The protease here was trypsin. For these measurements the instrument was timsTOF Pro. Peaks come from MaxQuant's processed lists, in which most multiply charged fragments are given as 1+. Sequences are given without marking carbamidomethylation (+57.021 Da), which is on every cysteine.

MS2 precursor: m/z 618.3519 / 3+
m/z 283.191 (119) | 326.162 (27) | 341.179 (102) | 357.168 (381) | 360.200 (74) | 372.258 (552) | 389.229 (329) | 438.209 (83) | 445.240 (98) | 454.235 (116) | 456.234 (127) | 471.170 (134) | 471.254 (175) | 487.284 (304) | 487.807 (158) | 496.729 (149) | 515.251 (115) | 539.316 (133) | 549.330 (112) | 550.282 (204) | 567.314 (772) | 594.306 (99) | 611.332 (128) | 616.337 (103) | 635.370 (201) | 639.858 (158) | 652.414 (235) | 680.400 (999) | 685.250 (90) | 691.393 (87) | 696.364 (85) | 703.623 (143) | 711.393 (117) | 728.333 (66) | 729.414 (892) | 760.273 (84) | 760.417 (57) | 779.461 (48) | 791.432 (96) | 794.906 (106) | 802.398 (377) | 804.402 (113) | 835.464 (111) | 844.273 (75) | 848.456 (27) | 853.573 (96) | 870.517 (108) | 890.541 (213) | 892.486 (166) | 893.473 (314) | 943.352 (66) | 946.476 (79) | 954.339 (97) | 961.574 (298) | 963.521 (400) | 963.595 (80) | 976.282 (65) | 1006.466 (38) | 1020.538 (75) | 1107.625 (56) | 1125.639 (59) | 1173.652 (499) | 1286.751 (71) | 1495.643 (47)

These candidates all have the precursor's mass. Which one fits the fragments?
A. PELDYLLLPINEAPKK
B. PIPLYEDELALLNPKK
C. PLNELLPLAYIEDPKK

(C)

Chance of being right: 0.99
Peak annotations: 372.258 y3 +PKK; 487.284 y4 +D; 616.337 y5 +E; 729.414 y6 +I; 892.486 y7 +Y; 963.521 y8 +A; 1173.652 y10 +PL; 1286.751 y11 +L; 454.235 b4; 567.314 b5 +L; 680.400 b6 +L; 890.541 b8 +PL; 961.574 b9 +A; 711.393 y6-H2O; 946.476 y8-NH3; 635.370 y11-NH3^2; 550.282 b5-NH3; 760.417 b7-NH3; 1107.625 b10-NH3